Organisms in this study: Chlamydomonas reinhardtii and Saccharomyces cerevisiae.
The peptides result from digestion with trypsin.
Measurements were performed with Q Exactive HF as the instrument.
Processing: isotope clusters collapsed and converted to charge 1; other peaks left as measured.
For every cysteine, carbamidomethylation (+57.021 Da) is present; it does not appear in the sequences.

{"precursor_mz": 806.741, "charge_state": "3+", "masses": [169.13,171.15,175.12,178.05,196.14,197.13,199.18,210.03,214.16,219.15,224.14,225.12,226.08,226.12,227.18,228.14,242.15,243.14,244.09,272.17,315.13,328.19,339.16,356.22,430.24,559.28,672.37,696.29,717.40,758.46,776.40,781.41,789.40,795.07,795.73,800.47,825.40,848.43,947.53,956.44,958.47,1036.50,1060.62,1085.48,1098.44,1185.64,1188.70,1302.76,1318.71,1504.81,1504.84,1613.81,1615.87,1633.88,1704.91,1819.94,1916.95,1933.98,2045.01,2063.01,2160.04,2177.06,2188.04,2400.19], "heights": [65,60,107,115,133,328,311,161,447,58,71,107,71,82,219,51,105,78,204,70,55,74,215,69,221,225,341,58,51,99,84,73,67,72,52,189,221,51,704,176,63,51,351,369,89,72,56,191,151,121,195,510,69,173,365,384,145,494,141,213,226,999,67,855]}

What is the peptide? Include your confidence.
* QINENDAEAMNKIFKIEGTPR (prob. 0.99)

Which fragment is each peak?
mz,ion
175.12,y1
272.17,y2
430.24,y4
559.28,y5
672.37,y6
800.47,y7
947.53,y8
1060.62,y9
1188.70,y10
1302.76,y11
717.40,y12++
1504.84,y13
1633.88,y14
1704.91,y15
1819.94,y16
1933.98,y17
2063.01,y18
2177.06,y19
242.15,b2
1615.87,y14-H2O
1916.95,y17-NH3
2045.01,y18-H2O
2160.04,y19-NH3
224.14,b2-H2O
225.12,b2-NH3
339.16,b3-NH3
696.29,b6-H2O
214.16,a2
226.08,internal NE-H2O
228.14,internal IN
244.09,internal NE

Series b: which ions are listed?
b2.